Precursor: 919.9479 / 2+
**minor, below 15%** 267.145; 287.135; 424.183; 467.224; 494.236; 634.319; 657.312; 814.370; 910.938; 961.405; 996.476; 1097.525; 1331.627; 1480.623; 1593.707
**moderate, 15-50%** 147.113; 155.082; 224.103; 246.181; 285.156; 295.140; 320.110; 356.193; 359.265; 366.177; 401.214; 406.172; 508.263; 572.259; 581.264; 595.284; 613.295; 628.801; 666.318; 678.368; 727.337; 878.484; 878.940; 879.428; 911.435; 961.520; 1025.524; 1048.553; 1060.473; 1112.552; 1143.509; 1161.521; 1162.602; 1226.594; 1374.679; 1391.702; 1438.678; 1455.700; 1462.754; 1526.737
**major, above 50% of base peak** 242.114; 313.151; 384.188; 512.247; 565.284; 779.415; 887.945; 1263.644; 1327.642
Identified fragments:
147.113 y1
246.181 y2
359.265 y3
508.263 y4
565.284 y5
678.368 y6
779.415 y7
878.484 y8
1025.524 y9
1112.552 y10
1226.594 y11
1327.642 y12
1455.700 y13
1526.737 y14
155.082 b2
242.114 b3
313.151 b4
384.188 b5
512.247 b6
613.295 b7
727.337 b8
814.370 b9
961.405 b10
1060.473 b11
1161.521 b12
1331.627 b14
1480.623 b15
1593.707 b16
961.520 y9-CH4SO
1048.553 y10-CH4SO
1162.602 y11-CH4SO
1263.644 y12-CH4SO
1391.702 y13-CH4SO
1438.678 y13-NH3
224.103 b3-H2O
295.140 b4-H2O
366.177 b5-H2O
494.236 b6-H2O
595.284 b7-H2O
996.476 b11-CH4SO
1097.525 b12-CH4SO
1143.509 b12-H2O
285.156 a4
356.193 a5
887.945 p-CH4SO++
910.938 p-H2O++
911.435 p-NH3++
287.135 internal-GSAA
320.110 internal-LGC(mmts)
Likeliest peptide: PGSAAQTNSM(ox)VTLGC(mmts)LVK (99%)
Modifications: oxidation on M10 and methylthio (MMTS) blocking on C15
Molecular formula: C75H131N21O26S3
Mass error: +4.1 ppm
Matched intensity: 84%
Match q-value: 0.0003
Peptide ends: one end was not made by the enzyme
Stretches of unproven order: P1-G2

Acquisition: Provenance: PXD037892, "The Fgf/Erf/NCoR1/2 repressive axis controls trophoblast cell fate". Sample: Mus musculus. Sample conditions: strain: TSGFP trophoblast stem cell line; material: trophoblast stem cells; genotype: Tbl1x-3xFlag overexpression; treatment: PD0325901; dose: 3 µM; extract: anti-FLAG co-immunoprecipitation of nuclear extract, on-bead digest; method: Orbitrap Fusion Lumos. Digest: trypsin. Fragmentation method: HCD.